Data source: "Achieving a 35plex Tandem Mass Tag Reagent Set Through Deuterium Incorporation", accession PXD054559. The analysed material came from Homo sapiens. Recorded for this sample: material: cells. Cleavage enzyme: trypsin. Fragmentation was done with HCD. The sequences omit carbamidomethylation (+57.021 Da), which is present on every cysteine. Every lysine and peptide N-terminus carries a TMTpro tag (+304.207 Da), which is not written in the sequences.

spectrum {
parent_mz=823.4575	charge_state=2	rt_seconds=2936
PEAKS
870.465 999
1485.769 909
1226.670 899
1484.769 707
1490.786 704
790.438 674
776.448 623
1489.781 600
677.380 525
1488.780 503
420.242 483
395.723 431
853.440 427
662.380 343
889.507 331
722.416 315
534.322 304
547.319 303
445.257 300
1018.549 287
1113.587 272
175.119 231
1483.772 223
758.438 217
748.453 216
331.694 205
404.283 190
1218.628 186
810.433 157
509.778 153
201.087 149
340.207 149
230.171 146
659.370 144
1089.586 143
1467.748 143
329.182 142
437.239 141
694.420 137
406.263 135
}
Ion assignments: y1 +R = 175.119; y5 = 547.319; y8 +PPE = 870.465; y11 +GSV = 1113.587; y12 +L = 1226.670; b1 +D = 420.242; b4 +LGS = 677.380; b5 +V = 776.448; y8-NH3 = 853.440; b4-H2O = 659.370; b5-H2O = 758.438; a5 = 748.453; internal PPEL = 437.239
Hits:
- DLGSVPPELTASR: 99%
Mods: only the fixed ones
Precursor mass error: -0.2 ppm
Explained intensity: 39%
Bond coverage: 6 of 12
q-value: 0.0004
Protein match: Segment polarity protein dishevelled homolog DVL-2 (DVL2, O14641)